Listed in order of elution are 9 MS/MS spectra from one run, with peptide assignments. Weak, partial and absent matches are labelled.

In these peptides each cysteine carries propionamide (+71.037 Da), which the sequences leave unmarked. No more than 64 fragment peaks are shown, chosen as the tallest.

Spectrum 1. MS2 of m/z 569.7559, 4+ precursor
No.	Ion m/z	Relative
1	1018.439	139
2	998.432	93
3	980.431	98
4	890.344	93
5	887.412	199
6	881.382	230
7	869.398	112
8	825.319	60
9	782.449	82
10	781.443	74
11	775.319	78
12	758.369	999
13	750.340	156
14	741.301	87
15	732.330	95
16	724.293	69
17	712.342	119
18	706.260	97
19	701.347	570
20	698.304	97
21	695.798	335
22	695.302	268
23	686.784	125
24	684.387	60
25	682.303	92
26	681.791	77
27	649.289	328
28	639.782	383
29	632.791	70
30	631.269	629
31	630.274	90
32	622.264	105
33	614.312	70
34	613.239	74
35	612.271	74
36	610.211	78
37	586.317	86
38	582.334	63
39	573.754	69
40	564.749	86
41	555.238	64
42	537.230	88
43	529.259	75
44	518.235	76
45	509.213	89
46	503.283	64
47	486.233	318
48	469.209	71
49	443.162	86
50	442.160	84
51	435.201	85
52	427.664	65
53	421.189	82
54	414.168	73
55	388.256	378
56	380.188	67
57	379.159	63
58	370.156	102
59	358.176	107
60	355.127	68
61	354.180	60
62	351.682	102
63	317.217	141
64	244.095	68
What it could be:
#1 KDQGGYTMHQDQEGDT(-h2o)DAGLK, 0.70
#2 KDQGGYTMHQDQEGD(-h2o)TDAGLK, 0.15
The fragments leave the site open.
Assigned peaks under the best match: 244.095 (int(DQ)), 317.217 (y3), 354.180 (b3-H2O), 370.156 (int(TMH)), 379.159 (int(GGYT)), 388.256 (y4), 435.201 (y9-H2O²⁺), 469.209 (b5-NH3), 486.233 (b5), 503.283 (y5), 509.213 (int(HQDQ)), 564.749 (b10-H2O²⁺), 573.754 (b10²⁺), 586.317 (y6), 622.264 (b11-H2O²⁺), 631.269 (b11²⁺), 649.289 (b6), 686.784 (b12-NH3²⁺), 695.302 (b12²⁺), 695.798 (b12²⁺+i), 698.304 (y13²⁺), 701.347 (y7), 732.330 (b7-H2O), 750.340 (b7), 758.369 (y8), 869.398 (y9-H2O), 881.382 (b8), 887.412 (y9), 998.432 (y10-NH3), 1018.439 (b9)

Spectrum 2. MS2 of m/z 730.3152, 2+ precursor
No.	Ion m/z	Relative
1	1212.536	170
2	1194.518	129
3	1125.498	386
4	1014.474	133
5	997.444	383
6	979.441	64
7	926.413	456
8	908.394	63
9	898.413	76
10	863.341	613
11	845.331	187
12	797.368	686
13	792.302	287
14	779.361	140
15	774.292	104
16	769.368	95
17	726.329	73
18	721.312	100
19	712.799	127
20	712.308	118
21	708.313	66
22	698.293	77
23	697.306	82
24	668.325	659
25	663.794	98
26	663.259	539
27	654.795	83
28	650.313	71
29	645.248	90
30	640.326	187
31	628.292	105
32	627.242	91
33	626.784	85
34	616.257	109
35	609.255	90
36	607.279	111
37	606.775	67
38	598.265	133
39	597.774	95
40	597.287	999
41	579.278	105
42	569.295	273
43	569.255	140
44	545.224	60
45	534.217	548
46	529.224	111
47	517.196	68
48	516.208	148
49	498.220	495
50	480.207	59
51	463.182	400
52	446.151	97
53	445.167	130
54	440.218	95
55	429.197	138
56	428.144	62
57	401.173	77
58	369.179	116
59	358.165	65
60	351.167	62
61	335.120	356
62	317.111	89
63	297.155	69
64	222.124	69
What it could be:
#1 (pyro)-EKEEVAEEAQSGGD, 0.45
Assigned peaks: 222.124 (b2-H2O), 317.111 (y4-H2O), 335.120 (y4), 351.167 (b3-H2O), 369.179 (b3), 429.197 (int(EEVA)), 445.167 (y5-H2O), 446.151 (y5-NH3), 463.182 (y5), 480.207 (b4-H2O), 498.220 (b4), 516.208 (y6-H2O), 517.196 (y6-NH3), 534.217 (y6), 569.295 (a5), 579.278 (b5-H2O), 597.287 (b5), 597.774 (b11-H2O²⁺), 598.265 (b11-NH3²⁺), 606.775 (b11²⁺), 640.326 (a6), 645.248 (y7-H2O), 650.313 (b6-H2O), 654.795 (b13-H2O²⁺), 663.259 (y7), 663.794 (b13²⁺), 668.325 (b6), 721.312 (parent-H2O²⁺), 769.368 (a7), 774.292 (y8-H2O), 779.361 (b7-H2O), 792.302 (y8), 797.368 (b7), 845.331 (y9-H2O), 863.341 (y9), 898.413 (a8), 908.394 (b8-H2O), 926.413 (b8), 979.441 (b9-H2O), 997.444 (b9), 1125.498 (b10), 1194.518 (b11-H2O), 1212.536 (b11)

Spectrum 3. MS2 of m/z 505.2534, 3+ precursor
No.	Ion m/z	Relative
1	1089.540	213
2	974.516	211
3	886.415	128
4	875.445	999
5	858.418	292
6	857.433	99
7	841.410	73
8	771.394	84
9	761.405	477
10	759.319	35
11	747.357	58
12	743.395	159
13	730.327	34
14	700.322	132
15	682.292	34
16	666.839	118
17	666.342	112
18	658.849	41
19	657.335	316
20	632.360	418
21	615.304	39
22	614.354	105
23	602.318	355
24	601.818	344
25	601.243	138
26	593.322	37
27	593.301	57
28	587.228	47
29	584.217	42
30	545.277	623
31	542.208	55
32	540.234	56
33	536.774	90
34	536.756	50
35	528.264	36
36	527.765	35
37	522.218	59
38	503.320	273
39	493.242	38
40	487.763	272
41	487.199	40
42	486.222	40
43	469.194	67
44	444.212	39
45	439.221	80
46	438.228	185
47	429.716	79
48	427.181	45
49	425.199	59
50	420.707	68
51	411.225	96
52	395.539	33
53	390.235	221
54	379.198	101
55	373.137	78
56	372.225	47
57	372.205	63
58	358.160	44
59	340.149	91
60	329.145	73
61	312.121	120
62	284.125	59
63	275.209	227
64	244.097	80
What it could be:
#1 (pyro)-EAELDVNEELDKK, 0.75
Assigned peaks: 275.209 (y2), 284.125 (a3), 312.121 (b3), 329.145 (int(DVN)), 340.149 (int(ELD-H2O)), 358.160 (int(ELD)), 372.205 (y6-H2O²⁺), 372.225 (y3-H2O), 373.137 (int(NEE)), 390.235 (y3), 425.199 (b4), 429.716 (y7-NH3²⁺), 438.228 (y7²⁺), 486.222 (int(NEEL)), 487.763 (y8²⁺), 503.320 (y4), 522.218 (b5-H2O), 536.756 (y9-NH3²⁺), 540.234 (b5), 545.277 (y9²⁺), 593.301 (y10-NH3²⁺), 601.818 (y10²⁺), 602.318 (y10²⁺+i), 614.354 (y5-H2O), 632.360 (y5), 657.335 (y11-H2O²⁺), 666.342 (y11²⁺), 666.839 (y11²⁺+i), 743.395 (y6-H2O), 761.405 (y6), 857.433 (y7-H2O), 858.418 (y7-NH3), 875.445 (y7), 974.516 (y8), 1089.540 (y9)

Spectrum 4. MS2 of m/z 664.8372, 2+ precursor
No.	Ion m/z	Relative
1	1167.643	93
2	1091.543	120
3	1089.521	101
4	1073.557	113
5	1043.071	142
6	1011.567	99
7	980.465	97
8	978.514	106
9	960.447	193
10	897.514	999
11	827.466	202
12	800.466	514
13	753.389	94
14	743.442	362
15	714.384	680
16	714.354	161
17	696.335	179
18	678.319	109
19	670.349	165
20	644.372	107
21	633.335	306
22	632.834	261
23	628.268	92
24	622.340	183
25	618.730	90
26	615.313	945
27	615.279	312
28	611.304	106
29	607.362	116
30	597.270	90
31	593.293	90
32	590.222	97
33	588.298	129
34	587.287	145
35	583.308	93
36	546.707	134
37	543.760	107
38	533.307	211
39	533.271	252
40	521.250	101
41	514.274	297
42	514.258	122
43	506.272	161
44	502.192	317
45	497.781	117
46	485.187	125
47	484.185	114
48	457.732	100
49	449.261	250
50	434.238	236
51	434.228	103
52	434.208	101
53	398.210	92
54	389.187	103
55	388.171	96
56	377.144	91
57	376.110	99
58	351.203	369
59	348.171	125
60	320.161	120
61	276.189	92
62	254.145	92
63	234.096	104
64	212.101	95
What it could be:
#1 (pyro)-EKM(ox)DLVTYFGK, 0.60
Assigned peaks: 351.203 (y3), 484.185 (b4-H2O), 502.192 (b4), 514.274 (y4), 587.287 (a5), 597.270 (b5-H2O), 615.279 (b5), 615.313 (y5), 632.834 (parent-CH4SO²⁺), 633.335 (parent-CH4SO²⁺+i), 696.335 (b6-H2O), 714.354 (b6), 714.384 (y6), 827.466 (y7), 960.447 (b8-H2O), 1089.521 (y9)

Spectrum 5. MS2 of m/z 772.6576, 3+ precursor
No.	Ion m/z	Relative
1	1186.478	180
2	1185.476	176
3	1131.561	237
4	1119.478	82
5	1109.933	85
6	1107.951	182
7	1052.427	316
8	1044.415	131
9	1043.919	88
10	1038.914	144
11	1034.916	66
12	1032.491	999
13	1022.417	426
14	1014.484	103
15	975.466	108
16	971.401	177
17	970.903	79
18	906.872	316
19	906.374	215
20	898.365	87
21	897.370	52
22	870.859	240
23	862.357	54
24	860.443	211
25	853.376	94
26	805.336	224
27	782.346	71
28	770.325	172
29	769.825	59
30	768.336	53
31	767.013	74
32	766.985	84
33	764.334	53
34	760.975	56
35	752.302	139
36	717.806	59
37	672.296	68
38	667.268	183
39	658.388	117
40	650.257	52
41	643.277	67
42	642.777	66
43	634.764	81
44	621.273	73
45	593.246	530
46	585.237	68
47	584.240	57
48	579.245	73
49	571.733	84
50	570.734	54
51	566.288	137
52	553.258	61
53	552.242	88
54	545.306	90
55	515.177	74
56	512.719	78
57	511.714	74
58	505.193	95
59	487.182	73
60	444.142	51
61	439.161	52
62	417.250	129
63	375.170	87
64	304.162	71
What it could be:
#1 TQ(-nh3)YEAMASSNMHEAEEWYR, 0.75
Assigned peaks: 487.182 (b4-H2O), 505.193 (b4), 764.334 (y5-H2O), 769.825 (y12²⁺), 782.346 (y5), 805.336 (y13²⁺), 853.376 (y6), 870.859 (y14²⁺), 897.370 (y15-H2O²⁺), 906.374 (y15²⁺), 906.872 (y15²⁺+i), 970.903 (y16²⁺), 971.401 (y16²⁺+i), 1043.919 (y17-NH3²⁺), 1044.415 (y17-NH3²⁺+i), 1052.427 (y17²⁺), 1107.951 (y18²⁺), 1119.478 (y8)

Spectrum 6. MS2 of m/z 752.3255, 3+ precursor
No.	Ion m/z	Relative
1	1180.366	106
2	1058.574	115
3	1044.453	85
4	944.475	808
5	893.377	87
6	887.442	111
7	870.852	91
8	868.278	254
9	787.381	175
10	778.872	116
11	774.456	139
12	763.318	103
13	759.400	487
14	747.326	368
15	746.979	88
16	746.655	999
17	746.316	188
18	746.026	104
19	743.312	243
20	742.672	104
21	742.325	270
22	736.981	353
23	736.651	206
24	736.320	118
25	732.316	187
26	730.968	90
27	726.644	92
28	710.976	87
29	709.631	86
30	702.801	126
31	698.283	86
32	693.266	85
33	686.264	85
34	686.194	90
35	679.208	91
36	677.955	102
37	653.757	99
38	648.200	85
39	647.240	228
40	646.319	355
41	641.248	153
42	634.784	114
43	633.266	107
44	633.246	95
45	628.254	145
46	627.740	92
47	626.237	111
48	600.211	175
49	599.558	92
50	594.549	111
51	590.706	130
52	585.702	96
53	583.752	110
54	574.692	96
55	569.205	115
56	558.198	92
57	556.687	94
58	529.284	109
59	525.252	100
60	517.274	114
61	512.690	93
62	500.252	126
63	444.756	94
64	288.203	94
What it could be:
#1 HSAEVAGYQDSIGQLENDLR with an iron(III) ion in place of three protons (+52.911 Da) (unlocalised), 0.40
Assigned peaks: 288.203 (y2), 500.252 (y4-NH3), 517.274 (y4), 529.284 (y9²⁺), 590.706 (b11-H2O²⁺), 646.319 (y5), 647.240 (b12-H2O²⁺), 648.200 (b6), 746.316 (parent-H2O³⁺), 746.655 (parent-NH3³⁺), 759.400 (y6), 868.278 (b8), 887.442 (y7), 944.475 (y8), 1180.366 (b11-H2O)

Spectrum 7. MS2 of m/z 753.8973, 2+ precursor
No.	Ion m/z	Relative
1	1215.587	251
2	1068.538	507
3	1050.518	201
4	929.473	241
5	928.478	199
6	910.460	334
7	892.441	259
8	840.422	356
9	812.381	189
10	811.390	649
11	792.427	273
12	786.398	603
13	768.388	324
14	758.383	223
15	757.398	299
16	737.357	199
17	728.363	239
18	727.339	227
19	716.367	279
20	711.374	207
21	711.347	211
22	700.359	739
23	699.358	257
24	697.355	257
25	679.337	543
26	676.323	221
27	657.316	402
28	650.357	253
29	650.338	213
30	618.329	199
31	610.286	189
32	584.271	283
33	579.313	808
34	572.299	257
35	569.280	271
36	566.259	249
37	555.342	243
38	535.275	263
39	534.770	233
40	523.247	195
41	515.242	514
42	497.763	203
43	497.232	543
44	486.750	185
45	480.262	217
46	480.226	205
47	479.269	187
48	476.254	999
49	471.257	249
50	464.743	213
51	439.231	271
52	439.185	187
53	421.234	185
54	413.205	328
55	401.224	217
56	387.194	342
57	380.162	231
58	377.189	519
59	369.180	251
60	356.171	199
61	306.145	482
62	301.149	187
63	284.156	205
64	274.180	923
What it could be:
#1 TVEGAGSIAAATGFVK(fo), 0.40
Assigned peaks: 274.180 (y2), 306.145 (int(TGF)), 369.180 (b4-H2O), 387.194 (b4), 497.232 (b6-H2O), 515.242 (b6), 579.313 (y5), 584.271 (b7-H2O), 650.357 (y6), 697.355 (b8-H2O), 768.388 (b9-H2O), 786.398 (b9), 792.427 (y8), 910.460 (b11-H2O), 928.478 (b11), 1068.538 (b13-H2O), 1215.587 (b14-H2O)

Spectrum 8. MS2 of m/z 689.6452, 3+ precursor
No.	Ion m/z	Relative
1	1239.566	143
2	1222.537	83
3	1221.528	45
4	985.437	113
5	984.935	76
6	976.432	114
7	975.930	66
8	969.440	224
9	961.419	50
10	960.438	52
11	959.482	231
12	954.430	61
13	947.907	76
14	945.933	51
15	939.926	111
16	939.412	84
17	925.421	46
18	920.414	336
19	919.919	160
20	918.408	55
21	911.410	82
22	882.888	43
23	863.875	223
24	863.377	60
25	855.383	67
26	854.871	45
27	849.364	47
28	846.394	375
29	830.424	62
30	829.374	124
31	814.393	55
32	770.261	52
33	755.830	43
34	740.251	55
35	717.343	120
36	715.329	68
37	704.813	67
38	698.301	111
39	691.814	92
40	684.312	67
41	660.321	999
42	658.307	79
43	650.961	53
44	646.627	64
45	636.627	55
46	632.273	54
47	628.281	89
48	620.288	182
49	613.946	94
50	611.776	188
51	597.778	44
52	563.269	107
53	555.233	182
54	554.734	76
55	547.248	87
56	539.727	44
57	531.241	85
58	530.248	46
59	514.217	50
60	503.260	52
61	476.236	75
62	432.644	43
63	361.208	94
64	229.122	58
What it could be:
#1 VELSEQQLQLWPSDVDK plus an iron(III) ion in place of three protons (+52.911 Da), site not determined, 0.90
Assigned peaks: 229.122 (b2), 361.208 (y3), 476.236 (y4), 514.217 (int(PSDVD)), 563.269 (y5), 660.321 (y6), 829.374 (y7-NH3), 846.394 (y7), 854.871 (y14-NH3²⁺), 863.377 (y14²⁺), 911.410 (y15-NH3²⁺), 919.919 (y15²⁺), 920.414 (y15²⁺+i), 959.482 (y8), 975.930 (y16-NH3²⁺), 976.432 (y16-NH3²⁺+i), 1221.528 (b10)

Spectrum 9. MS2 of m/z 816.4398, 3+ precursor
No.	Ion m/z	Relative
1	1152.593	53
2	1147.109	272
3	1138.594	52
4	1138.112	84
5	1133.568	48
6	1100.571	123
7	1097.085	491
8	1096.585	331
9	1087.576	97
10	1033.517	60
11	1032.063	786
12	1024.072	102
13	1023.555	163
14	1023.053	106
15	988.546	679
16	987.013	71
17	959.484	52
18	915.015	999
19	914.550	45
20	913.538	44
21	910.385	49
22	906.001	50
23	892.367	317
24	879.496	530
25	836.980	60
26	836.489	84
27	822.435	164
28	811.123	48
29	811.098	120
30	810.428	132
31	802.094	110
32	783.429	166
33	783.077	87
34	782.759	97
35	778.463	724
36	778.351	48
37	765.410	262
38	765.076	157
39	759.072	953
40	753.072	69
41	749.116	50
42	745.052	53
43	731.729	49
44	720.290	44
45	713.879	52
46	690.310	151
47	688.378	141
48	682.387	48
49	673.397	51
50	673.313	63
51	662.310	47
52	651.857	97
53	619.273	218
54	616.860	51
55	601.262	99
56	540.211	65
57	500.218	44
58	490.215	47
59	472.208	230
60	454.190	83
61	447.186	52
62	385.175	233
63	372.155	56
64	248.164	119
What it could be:
#1 T(-h2o)ATESFASDPILYRPVAVALDTK, 0.70
#2 TAT(-h2o)ESFASDPILYRPVAVALDTK, 0.15
The fragments leave the site open.
Assigned peaks under the best match: 248.164 (y2), 385.175 (b4), 454.190 (b5-H2O), 472.208 (b5), 601.262 (b6-H2O), 616.860 (y11²⁺), 619.273 (b6), 673.397 (y12²⁺), 690.310 (b7), 765.076 (y21³⁺), 765.410 (y21³⁺+i), 778.463 (y14²⁺), 810.428 (parent-H2O³⁺), 879.496 (y16²⁺), 892.367 (b9), 906.001 (y17-H2O²⁺), 913.538 (y9), 914.550 (y9+i), 915.015 (y17²⁺), 988.546 (y18²⁺), 1023.053 (y19-H2O²⁺), 1023.555 (y19-NH3²⁺), 1032.063 (y19²⁺), 1087.576 (y20-H2O²⁺), 1096.585 (y20²⁺), 1097.085 (y20²⁺+i), 1100.571 (b21²⁺), 1138.112 (y21-H2O²⁺), 1138.594 (y21-NH3²⁺), 1147.109 (y21²⁺)

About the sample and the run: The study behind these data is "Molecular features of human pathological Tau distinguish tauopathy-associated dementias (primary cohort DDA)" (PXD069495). The sample was obtained from Homo sapiens. Pathological Tau was isolated from post-mortem brains of people with different tauopathies (Alzheimer disease, familial AD, chronic traumatic encephalopathy, corticobasal degeneration, Pick's disease, progressive supranuclear palsy, dementia with Lewy bodies) and healthy controls to map disease-specific post-translational modifications. This subset holds data-dependent acquisition runs of sarkosyl-insoluble Tau fractions from Alzheimer disease and chronic traumatic encephalopathy cases. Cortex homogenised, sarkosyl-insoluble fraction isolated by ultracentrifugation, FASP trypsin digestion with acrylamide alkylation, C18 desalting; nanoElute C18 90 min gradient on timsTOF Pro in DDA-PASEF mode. Recorded for this sample: material: cerebral cortex; clinical group: chronic traumatic encephalopathy; extract: sarkosyl-insoluble fraction. Protease used: trypsin. Acquisition was done on timsTOF Pro.